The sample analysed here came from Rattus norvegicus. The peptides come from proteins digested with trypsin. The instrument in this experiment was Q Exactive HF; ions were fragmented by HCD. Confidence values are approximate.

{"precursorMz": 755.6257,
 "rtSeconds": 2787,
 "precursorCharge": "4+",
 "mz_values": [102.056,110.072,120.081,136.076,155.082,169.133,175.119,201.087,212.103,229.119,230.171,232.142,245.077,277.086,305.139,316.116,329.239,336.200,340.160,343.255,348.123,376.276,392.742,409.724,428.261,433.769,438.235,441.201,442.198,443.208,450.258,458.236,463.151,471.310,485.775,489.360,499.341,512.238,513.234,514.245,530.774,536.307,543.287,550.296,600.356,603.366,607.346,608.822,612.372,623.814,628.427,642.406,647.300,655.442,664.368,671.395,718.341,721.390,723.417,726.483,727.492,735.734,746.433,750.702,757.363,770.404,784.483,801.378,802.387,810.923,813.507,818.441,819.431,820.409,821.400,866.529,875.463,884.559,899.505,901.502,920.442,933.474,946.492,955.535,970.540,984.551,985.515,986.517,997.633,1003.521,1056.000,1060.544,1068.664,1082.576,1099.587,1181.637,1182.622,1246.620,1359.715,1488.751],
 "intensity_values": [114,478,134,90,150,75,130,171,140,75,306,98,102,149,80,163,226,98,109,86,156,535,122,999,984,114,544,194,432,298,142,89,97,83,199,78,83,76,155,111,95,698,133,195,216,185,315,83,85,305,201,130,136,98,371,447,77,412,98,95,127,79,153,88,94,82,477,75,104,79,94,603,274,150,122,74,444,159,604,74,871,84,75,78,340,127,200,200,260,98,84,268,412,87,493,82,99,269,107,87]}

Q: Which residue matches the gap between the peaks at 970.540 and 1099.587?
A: Difference 129.047, in line with glutamate (E) (residue mass 129.043).

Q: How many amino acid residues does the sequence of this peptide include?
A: The peptide has 26 residues.

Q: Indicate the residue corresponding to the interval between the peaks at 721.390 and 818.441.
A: Delta = 97.051; match: proline (P) (residue mass 97.053).

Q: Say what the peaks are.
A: 376.276 is y1 +K[TMT6plex], 536.307 is y2 +C[Carbamidomethyl], 607.346 is y3 +A, 664.368 is y4 +G, 721.390 is y5 +G, 818.441 is y6 +P, 409.724 is y6^2, 875.463 is y7 +G, 438.235 is y7^2, 946.492 is y8 +A, 1003.521 is y9 +G, 1060.544 is y10 +G, 530.774 is y10^2, 608.822 is y12^2 +GV, 343.255 is b1 +[TMT6plex]-L, 471.310 is b2 +Q, 600.356 is b3 +E, 671.395 is b4 +A, 784.483 is b5 +L, 899.505 is b6 +D, 970.540 is b7 +A, 1099.587 is b8 +E, 1246.620 is b9 +M[Oxidation], 1359.715 is b10 +L, 1488.751 is b11 +E, 757.363 is y15-18^2, 1182.622 is b9-64, 155.082 is int GP, 201.087 is int EA, 212.103 is int GPG, 229.119 is int LD, 245.077 is int ED, 277.086 is int EM[Oxidation], 316.116 is int DAE, 348.123 is int AEM[Oxidation], 463.151 is int DAEM[Oxidation], 102.056 is Imm-E, 230.171 is cleaved tag

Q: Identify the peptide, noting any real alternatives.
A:
1) [TMT6plex]-LQEALDAEM[Oxidation]LEDEAGVGGAGPGGAC[Carbamidomethyl]K[TMT6plex] [99%]

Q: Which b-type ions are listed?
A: b1, b2, b3, b4, b5, b6, b7, b8, b9, b10 and b11.

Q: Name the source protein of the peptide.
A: Heterogeneous nuclear ribonucleoprotein U-like protein 2 (Hnrnpul2, A6HZV0), residues 33 to 58.

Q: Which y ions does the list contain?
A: y1, y2, y3, y4, y5, y6, y7, y8, y9, y10 and y12.

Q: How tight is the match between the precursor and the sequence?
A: The calculated m/z equals 755.6243; accordingly, the error equals +1.9 ppm.